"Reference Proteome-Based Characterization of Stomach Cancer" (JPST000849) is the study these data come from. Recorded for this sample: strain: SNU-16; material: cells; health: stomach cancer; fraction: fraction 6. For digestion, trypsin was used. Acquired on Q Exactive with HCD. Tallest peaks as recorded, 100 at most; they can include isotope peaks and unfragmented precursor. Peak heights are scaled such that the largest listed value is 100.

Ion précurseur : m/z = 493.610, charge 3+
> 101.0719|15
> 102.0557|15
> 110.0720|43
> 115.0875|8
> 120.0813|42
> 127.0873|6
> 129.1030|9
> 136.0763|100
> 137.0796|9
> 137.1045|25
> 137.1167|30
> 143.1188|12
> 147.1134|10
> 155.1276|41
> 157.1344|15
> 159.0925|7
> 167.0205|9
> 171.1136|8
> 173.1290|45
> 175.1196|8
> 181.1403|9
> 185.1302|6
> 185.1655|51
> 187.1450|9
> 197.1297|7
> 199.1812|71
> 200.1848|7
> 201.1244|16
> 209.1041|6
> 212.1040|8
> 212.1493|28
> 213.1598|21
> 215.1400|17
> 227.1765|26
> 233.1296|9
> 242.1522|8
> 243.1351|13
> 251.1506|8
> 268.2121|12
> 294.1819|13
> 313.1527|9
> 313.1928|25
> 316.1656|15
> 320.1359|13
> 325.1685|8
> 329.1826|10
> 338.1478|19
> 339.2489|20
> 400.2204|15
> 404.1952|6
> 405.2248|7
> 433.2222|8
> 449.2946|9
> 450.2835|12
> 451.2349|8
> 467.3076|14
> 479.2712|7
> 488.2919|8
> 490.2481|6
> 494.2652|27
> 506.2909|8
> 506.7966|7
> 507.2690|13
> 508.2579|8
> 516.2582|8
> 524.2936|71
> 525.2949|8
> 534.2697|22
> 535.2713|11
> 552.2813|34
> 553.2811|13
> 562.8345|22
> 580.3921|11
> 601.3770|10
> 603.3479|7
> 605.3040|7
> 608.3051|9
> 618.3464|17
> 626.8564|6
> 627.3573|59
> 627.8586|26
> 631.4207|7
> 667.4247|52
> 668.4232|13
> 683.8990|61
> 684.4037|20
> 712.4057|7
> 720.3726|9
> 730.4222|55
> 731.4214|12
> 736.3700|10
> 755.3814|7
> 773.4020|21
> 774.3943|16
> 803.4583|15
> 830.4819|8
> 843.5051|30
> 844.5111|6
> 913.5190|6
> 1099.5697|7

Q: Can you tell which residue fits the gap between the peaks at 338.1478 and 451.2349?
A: The difference is 113.0871, which corresponds to leucine or isoleucine (L/I), residue mass 113.0841.

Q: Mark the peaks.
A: 155.1276 is y(1)+ +K(+8) | 268.2121 is y(2)+ +I | 339.2489 is y(3)+ +A | 467.3076 is y(4)+ +Q | 580.3921 is y(5)+ +L | 667.4247 is y(6)+ +S | 830.4819 is y(7)+ +Y | 338.1478 is b(3)+ +EAH | 451.2349 is b(4)+ +L | 552.2813 is b(5)+ +T | 325.1685 is b(6)++ +P | 137.1167 is y(1)-H2O+ | 449.2946 is y(4)-H2O+ | 450.2835 is y(4)-NH3+ | 506.2909 is y(9)-NH3++ | 562.8345 is y(10)-NH3++ | 320.1359 is b(3)-H2O+ | 433.2222 is b(4)-H2O+ | 534.2697 is b(5)-H2O+ | 316.1656 is b(6)-H2O++ | 102.0557 is a(1)+ | 329.1826 is internal SLQ | 400.2204 is internal SLQA | 101.0719 is imm(Q) | 110.0720 is imm(H) | 136.0763 is imm(Y) | 137.0796 is imm(Y) iso1 | 506.7966 is y(9)-NH3++ iso1 | 535.2713 is b(5)-H2O+ iso1 | 553.2811 is b(5)+ iso1 | 668.4232 is y(6)+ iso1

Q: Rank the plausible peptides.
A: EAHLTPYSLQAIK(+8)
Est. probability: 0.99